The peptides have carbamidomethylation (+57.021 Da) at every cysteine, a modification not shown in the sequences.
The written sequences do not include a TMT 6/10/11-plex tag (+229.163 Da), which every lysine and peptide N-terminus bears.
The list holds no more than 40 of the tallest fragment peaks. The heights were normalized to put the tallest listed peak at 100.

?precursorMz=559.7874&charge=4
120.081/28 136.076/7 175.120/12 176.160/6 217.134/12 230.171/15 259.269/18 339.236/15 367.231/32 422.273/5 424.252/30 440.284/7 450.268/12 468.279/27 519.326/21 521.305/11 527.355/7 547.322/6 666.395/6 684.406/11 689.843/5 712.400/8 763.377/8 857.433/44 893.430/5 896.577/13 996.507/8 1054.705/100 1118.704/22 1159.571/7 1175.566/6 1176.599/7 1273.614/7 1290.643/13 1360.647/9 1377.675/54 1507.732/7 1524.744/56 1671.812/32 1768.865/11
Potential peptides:
* HTPFFSNYRPQFYFR - 99%
Calculated monoisotopic mass: 2235.1217 Da
Error: -0.5 ppm
Source protein: Elongation factor Tu (tuf, P33166)
Position in protein: 322-336
Protein's organism: Bacillus subtilis
Order not fixed by the main ion series: Y8-R9, P10-F14
Fragment ions: {"120.081": "immonium F", "136.076": "immonium Y", "175.120": "y1", "230.171": "whole tag", "339.236": "a1", "367.231": "b1", "440.284": "a2", "450.268": "b2-H2O", "468.279": "b2", "547.322": "b3-H2O", "684.406": "a4", "712.400": "b4", "857.433": "y6", "996.507": "y7-NH3", "1159.571": "y8-NH3", "1176.599": "y8", "1273.614": "y9-NH3", "1290.643": "y9", "1360.647": "y10-NH3", "1377.675": "y10", "1524.744": "y11", "1671.812": "y12", "1768.865": "y13"}

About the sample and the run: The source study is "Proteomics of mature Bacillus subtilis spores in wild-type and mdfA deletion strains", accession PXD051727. The origin of the sample is Bacillus subtilis PY79. The sample: strain: PY79; material: mature spores; extract: high pH reversed-phase peptide fraction; fraction: 8. Digestion enzyme: trypsin. Tandem mass spectra were obtained on Orbitrap Fusion.